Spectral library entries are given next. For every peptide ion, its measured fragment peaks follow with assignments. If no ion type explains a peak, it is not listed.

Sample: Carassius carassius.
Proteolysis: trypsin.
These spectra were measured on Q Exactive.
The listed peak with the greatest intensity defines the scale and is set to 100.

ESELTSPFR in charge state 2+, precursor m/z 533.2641
(175.119, 15%) = y1;(189.087, 4%) = a2;(197.128, 5%) = internal-LT-H2O;(199.072, 8%) = b2-H2O;(215.138, 3%) = internal-LT
(328.112, 6%) = b3-H2O;(402.213, 8%) = y3-NH3;(419.240, 21%) = y3;(506.274, 53%) = y4;(607.319, 100%) = y5
(720.406, 38%) = y6;(849.453, 9%) = y7
Reliability: confident

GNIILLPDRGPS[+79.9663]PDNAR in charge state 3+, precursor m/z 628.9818
(155.045, 2%) = b2-NH3;(172.071, 22%) = b2;(175.118, 3%) = y1;(199.181, 4%) = internal-II-CO;(213.087, 3%) = internal-PD
(227.176, 2%) = internal-II;(246.154, 2%) = y2;(257.160, 11%) = a3;(285.155, 30%) = b3;(360.200, 11%) = y3
(370.244, 3%) = a4;(398.240, 11%) = b4;(525.232, 11%) = y9^2;(572.277, 37%) = y5;(631.266, 31%) = y11^2
(744.349, 20%) = y13^2;(800.898, 12%) = y14^2;(951.476, 8%) = y9-H3PO4;(1163.555, 72%) = y11-H3PO4;(1276.637, 62%) = y12-H3PO4
(1374.613, 37%) = y12;(1389.720, 100%) = y13-H3PO4;(1502.807, 82%) = y14-H3PO4
Reliability: confident

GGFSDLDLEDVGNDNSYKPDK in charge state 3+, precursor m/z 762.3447
(177.102, 3%) = internal-GF-CO;(201.123, 17%) = internal-DL-CO;(205.098, 2%) = internal-GF;(229.118, 13%) = internal-DL;(245.077, 4%) = internal-ED
(262.119, 6%) = b3;(292.168, 2%) = internal-YK;(344.146, 5%) = internal-DLD;(349.151, 5%) = b4;(358.160, 10%) = internal-DLE
(359.193, 52%) = y3;(431.176, 6%) = internal-SDLD;(446.166, 6%) = b5-H2O;(473.186, 5%) = internal-DLED;(487.288, 12%) = y4
(569.265, 3%) = y10^2;(851.429, 13%) = y7;(966.462, 5%) = y8;(1080.496, 7%) = y9;(1137.521, 53%) = y10
(1236.582, 41%) = y11;(1351.612, 34%) = y12;(1593.737, 39%) = y14;(1708.750, 65%) = y15;(1821.842, 44%) = y16
(1936.874, 68%) = y17;(2023.914, 100%) = b19
Reliability: confident

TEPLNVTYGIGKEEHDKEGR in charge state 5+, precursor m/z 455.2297
(175.120, 5%) = y1;(186.124, 4%) = internal-GK;(203.103, 9%) = a2;(231.098, 13%) = b2;(325.185, 26%) = internal-PLN
(328.154, 6%) = b3;(489.279, 10%) = y4;(506.586, 41%) = y13^3;(540.265, 12%) = y14^3;(555.277, 7%) = b5
(649.327, 9%) = y11^2;(1184.560, 91%) = y10;(1354.665, 100%) = y12
Reliability: confident